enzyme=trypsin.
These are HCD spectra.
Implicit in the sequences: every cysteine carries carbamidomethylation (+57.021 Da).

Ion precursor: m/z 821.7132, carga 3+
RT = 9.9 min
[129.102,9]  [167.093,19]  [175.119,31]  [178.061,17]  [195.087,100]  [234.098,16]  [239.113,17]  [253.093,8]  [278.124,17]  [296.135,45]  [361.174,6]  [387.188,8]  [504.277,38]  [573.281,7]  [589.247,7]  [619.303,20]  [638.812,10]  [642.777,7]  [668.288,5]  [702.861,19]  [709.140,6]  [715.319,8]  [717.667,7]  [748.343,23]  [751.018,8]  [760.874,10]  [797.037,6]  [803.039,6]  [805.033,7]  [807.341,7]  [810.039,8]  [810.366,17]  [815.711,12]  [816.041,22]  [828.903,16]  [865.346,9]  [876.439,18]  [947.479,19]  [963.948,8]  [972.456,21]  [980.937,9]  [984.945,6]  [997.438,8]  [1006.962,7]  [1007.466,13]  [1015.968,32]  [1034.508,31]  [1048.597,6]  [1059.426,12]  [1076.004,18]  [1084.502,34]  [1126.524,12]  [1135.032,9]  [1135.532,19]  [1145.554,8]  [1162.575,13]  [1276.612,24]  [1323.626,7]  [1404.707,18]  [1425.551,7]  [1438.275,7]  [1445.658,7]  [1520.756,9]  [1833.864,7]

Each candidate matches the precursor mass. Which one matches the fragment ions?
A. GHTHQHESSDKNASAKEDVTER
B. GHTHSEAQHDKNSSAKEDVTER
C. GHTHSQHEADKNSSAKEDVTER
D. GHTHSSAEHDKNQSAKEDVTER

Option: D; peptide: GHTHSSAEHDKNQSAKEDVTER.

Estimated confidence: high
Fragment annotation: a_2 (167.093) | y_1 (175.119) | b_2 (195.087) | internal HT (239.113) | internal HD (253.093) | b_3-H2O (278.124) | b_3 (296.135) | y_4 (504.277) | y_10-NH3++ (573.281) | b_6-H2O (589.247) | y_5 (619.303) | y_11++ (638.812) | b_12-NH3++ (642.777) | y_12++ (702.861) | b_13++ (715.319) | y_6 (748.343) | b_8 (807.341) | precursor-H2O+++ (815.711) | precursor-NH3+++ (816.041) | y_14++ (828.903) | y_7 (876.439) | y_8 (947.479) | y_17-NH3++ (963.948) | y_17++ (972.456) | y_18-H2O++ (1006.962) | y_18-NH3++ (1007.466) | y_18++ (1015.968) | y_9 (1034.508) | b_10 (1059.426) | y_19-NH3++ (1076.004) | y_19++ (1084.502) | y_20-NH3++ (1126.524) | y_20++ (1135.032) | y_20++ isotope (1135.532) | y_10-NH3 (1145.554) | y_10 (1162.575) | y_11 (1276.612) | y_12 (1404.707)